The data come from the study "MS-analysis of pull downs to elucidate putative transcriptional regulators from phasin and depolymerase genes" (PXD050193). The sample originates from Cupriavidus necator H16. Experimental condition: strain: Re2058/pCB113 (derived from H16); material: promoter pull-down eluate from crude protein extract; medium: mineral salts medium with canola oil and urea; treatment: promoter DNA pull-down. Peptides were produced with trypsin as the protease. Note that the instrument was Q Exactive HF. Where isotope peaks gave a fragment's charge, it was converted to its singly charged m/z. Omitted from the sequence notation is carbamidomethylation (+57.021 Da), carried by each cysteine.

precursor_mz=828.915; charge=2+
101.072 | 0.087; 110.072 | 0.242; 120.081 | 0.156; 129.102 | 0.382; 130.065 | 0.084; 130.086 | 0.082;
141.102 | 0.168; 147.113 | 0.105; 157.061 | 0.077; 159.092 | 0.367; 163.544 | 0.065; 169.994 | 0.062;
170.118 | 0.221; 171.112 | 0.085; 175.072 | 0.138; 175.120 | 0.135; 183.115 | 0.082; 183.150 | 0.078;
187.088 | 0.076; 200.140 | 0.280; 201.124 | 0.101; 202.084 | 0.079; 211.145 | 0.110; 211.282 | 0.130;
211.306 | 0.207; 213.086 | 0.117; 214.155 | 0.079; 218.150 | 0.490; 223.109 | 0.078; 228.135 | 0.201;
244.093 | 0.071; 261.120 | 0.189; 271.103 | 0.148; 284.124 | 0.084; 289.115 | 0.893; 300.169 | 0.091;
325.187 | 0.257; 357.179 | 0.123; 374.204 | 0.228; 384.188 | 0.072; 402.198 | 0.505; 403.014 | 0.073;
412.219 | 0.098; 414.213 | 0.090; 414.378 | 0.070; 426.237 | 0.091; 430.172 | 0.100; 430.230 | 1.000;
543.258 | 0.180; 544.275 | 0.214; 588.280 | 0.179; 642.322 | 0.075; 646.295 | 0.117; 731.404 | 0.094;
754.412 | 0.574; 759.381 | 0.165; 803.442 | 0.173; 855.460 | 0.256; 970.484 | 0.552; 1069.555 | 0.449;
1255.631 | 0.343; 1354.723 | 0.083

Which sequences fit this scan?
SSNLWVDTPLNPDAK (99%)

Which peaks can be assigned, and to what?
147.113 is y1, 218.150 is y2, 430.230 is y4, 544.275 is y5, 754.412 is y7, 855.460 is y8, 970.484 is y9, 1069.555 is y10, 1255.631 is y11, 175.072 is b2, 289.115 is b3, 402.198 is b4, 588.280 is b5, 129.102 is y1-H2O, 130.086 is y1-NH3, 200.140 is y2-H2O, 201.124 is y2-NH3, 412.219 is y4-H2O, 157.061 is b2-H2O, 271.103 is b3-H2O, 384.188 is b4-H2O, 261.120 is a3, 374.204 is a4, 183.150 is int PL-CO, 202.084 is int SN, 211.145 is int PL, 213.086 is int PD, 228.135 is int NL, 284.124 is int PDA, 300.169 is int LW, 325.187 is int PLN, 414.213 is int NLW, 426.237 is int TPLN, 159.092 is immonium W

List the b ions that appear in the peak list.
b2, b3, b4 and b5.

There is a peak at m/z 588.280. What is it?
The signal at m/z 588.280 is annotated b5: the first 5 residues (SSNLW), charge 1+.

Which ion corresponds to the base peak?
What appears at m/z 430.230 is y4, namely the last 4 residues (PDAK), charge 1+.